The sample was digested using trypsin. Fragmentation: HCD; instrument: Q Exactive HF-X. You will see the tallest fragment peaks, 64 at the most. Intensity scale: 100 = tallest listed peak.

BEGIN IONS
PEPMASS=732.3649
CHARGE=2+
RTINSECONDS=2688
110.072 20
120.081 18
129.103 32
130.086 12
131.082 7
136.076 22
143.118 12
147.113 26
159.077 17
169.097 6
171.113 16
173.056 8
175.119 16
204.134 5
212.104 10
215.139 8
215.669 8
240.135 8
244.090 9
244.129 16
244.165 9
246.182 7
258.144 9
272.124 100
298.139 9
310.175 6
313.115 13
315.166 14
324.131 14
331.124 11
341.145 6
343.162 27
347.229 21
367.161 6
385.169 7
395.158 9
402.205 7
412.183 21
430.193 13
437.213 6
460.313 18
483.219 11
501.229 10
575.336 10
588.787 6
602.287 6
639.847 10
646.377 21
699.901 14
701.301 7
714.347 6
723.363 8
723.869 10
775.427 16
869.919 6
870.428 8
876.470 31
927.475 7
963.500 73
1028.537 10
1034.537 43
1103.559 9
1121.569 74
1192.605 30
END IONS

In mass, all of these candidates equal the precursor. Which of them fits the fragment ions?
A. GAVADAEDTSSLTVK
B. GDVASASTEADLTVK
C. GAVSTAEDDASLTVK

It is B, GDVASASTEADLTVK.

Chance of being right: 0.99
Peak assignments: 129.103: y1-H2O | 130.086: y1-NH3 | 131.082: internal AS-CO | 143.118: internal VA-CO | 147.113: y1 | 159.077: internal AS | 171.113: internal VA | 173.056: b2 | 215.139: internal LT | 240.135: internal VAS-H2O | 244.129: a3 | 246.182: y2 | 258.144: internal VAS | 272.124: b3 | 315.166: a4 | 343.162: b4 | 347.229: y3 | 412.183: b5-H2O | 430.193: b5 | 460.313: y4 | 483.219: b6-H2O | 501.229: b6 | 575.336: y5 | 646.377: y6 | 723.363: p-H2O²⁺ | 723.869: p-H2O²⁺+i | 775.427: y7 | 876.470: y8 | 963.500: y9 | 1034.537: y10 | 1103.559: y11-H2O | 1121.569: y11 | 1192.605: y12